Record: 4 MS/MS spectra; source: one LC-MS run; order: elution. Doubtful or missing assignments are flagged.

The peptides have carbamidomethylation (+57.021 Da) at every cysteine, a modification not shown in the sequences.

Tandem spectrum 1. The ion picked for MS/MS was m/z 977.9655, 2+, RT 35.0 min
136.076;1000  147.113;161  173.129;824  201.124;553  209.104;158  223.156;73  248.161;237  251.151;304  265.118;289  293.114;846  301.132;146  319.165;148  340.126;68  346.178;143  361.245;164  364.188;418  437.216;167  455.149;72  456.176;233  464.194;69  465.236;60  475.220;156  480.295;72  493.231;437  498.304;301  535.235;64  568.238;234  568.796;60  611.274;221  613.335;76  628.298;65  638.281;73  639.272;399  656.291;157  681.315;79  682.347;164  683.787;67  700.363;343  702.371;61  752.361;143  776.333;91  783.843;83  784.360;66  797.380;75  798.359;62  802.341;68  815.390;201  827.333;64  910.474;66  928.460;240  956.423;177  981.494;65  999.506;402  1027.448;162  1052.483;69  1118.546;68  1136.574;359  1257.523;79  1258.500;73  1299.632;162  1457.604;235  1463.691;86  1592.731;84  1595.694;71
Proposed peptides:
1. SIYEYYHALDSDHLTK | 99%
Modified residues: none
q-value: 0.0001
Peak assignments: 136.08: imm Y | 147.11: y1 | 173.13: a2 | 201.12: b2 | 209.10: int HA | 223.16: int HL-CO | 248.16: y2 | 251.15: int HL | 265.12: int YE-CO | 293.11: int YE | 301.13: int YH | 340.13: int SDH | 346.18: b3-H2O | 361.25: y3 | 364.19: b3 | 437.22: int HALD | 455.15: int DSDH | 456.18: int YEY | 464.19: int YYH | 465.24: a4 | 475.22: b4-H2O | 480.30: y4-H2O | 493.23: b4 | 498.30: y4 | 535.24: int YYHA | 568.80: y10 2+ | 613.34: y5 | 628.30: a5 | 638.28: b5-H2O | 656.29: b5 | 682.35: y6-H2O | 700.36: y6 | 797.38: y7-H2O | 798.36: y7-NH3 | 815.39: y7 | 910.47: y8-H2O | 956.42: b7 | 981.49: y9-H2O | 999.51: y9 | 1027.45: b8 | 1118.55: y10-H2O | 1136.57: y10 | 1299.63: y11 | 1457.60: b12

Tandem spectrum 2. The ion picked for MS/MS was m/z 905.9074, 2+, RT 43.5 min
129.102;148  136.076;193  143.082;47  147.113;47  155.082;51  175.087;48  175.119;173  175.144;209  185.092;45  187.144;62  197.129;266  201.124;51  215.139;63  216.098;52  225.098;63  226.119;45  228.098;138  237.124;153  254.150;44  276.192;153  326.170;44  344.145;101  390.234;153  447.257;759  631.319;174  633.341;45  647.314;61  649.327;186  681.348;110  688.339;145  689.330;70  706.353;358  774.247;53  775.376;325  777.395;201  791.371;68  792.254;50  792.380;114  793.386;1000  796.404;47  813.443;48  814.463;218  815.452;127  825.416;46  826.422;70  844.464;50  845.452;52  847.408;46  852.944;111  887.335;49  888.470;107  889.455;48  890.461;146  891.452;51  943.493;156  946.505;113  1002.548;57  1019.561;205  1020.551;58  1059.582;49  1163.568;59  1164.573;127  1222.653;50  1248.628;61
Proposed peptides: no peptide assigned

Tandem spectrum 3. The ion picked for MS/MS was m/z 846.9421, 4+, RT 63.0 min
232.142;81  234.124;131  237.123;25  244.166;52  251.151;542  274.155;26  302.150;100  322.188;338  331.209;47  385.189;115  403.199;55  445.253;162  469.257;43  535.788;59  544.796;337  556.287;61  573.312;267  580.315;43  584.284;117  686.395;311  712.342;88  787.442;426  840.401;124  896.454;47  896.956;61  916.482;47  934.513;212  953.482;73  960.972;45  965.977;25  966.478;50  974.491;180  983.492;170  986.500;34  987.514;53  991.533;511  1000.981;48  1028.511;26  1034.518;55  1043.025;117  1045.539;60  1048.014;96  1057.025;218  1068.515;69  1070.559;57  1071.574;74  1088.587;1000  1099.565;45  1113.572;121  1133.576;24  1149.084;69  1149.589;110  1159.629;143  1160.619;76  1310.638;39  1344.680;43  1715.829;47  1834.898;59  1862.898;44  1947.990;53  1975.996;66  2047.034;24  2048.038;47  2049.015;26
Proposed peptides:
1. LHAFDQQLDLELRPDSSFLAPGFTLQNVGR | 99%
Modified residues: none
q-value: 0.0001
Peak assignments: 232.14: y2 | 251.15: b2 | 302.15: int PGF | 322.19: b3 | 331.21: y3 | 403.20: int PGFT | 445.25: y4 | 469.26: b4 | 535.79: y10-H2O 2+ | 544.80: y10 2+ | 556.29: y5-NH3 | 573.31: y5 | 580.32: y11 2+ | 584.28: b5 | 686.40: y6 | 712.34: b6 | 787.44: y7 | 840.40: b7 | 896.45: b15 2+ | 896.96: b15 2+ isotope | 934.51: y8 | 953.48: b8 | 983.49: b17 2+ | 991.53: y9 | 1045.54: y28 3+ | 1048.01: b18-H2O 2+ | 1057.03: b18 2+ | 1068.52: b9 | 1088.59: y10 | 1113.57: b19 2+ | 1149.08: b20 2+ | 1149.59: b20 2+ isotope | 1159.63: y11 | 1310.64: b11

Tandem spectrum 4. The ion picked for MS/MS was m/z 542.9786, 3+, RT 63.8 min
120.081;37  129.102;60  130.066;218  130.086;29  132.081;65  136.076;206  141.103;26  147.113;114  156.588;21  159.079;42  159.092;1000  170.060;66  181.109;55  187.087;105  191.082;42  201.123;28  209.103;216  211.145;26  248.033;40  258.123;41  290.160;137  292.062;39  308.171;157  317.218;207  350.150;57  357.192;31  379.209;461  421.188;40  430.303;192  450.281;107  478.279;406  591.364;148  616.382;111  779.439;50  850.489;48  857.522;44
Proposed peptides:
1. HAVAVIWAYWLGLK | 99%
Modified residues: none
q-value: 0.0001
Peak assignments: 129.10: y1-H2O | 130.09: y1-NH3 | 136.08: imm Y | 147.11: y1 | 159.09: imm W | 181.11: a2 | 209.10: b2 | 258.12: int WA | 290.16: b3-H2O | 308.17: b3 | 317.22: y3 | 350.15: int YW | 357.19: int WLG | 379.21: b4 | 421.19: int WAY | 430.30: y4 | 450.28: a5 | 478.28: b5 | 591.36: b6 | 616.38: y5 | 779.44: y6 | 850.49: y7

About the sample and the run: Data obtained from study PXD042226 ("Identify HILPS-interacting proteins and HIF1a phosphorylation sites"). The sample material stems from Homo sapiens. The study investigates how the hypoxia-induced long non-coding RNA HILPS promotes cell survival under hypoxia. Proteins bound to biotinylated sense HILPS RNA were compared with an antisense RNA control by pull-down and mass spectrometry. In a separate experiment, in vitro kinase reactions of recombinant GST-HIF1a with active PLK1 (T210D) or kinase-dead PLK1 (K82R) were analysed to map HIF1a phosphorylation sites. Conditions of this sample: material: in vitro kinase reaction (recombinant GST-HIF1a); treatment: kinase: PLK1 K82R (kinase-dead control). Digestion of the proteins employed trypsin. Fragmentation by HCD; spectra measured on Q Exactive.